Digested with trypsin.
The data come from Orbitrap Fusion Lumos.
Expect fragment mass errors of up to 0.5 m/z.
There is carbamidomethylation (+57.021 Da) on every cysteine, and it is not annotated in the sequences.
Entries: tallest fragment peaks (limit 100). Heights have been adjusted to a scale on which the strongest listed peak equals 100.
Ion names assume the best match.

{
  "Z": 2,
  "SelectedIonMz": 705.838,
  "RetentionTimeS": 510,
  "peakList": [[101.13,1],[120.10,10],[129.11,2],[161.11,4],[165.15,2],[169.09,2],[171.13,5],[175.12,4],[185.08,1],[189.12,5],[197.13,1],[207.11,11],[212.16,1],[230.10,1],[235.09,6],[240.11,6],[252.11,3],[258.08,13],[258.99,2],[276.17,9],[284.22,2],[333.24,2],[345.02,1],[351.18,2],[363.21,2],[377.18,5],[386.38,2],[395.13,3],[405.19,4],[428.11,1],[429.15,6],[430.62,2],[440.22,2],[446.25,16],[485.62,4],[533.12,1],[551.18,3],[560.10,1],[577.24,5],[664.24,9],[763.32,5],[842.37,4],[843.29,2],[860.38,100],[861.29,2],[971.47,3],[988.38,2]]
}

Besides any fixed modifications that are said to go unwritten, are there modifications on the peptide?
No.

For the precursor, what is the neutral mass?
1409.661 Da, which is the difference m/z − 1.00728 multiplied by 2.

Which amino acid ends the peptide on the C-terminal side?
Arginine [R].

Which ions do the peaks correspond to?
y1: 175.12
y4: 446.25
y5: 577.24
y6: 664.24
y7: 763.32
y8: 860.38
y8^2: 430.62
y9: 988.38
b2: 189.12
b3: 276.17
b5: 551.18
y4-NH3: 429.15
y8-H2O: 842.37
y9-NH3: 971.47
b2-H2O: 171.13
b3-H2O: 258.08
b4-H2O: 405.19
a2: 161.11
a4: 395.13
imm(F): 120.10
y8 13C: 861.29

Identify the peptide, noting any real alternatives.
TSSFQPVSMPSSR
P(correct): 99%

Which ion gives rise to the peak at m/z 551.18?
The m/z 551.18 peak is b5, meaning the first 5 residues (TSSFQ), charge 1+.

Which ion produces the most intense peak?
The signal at m/z 860.38 is annotated y8: the last 8 residues (PVSMPSSR), charge 1+.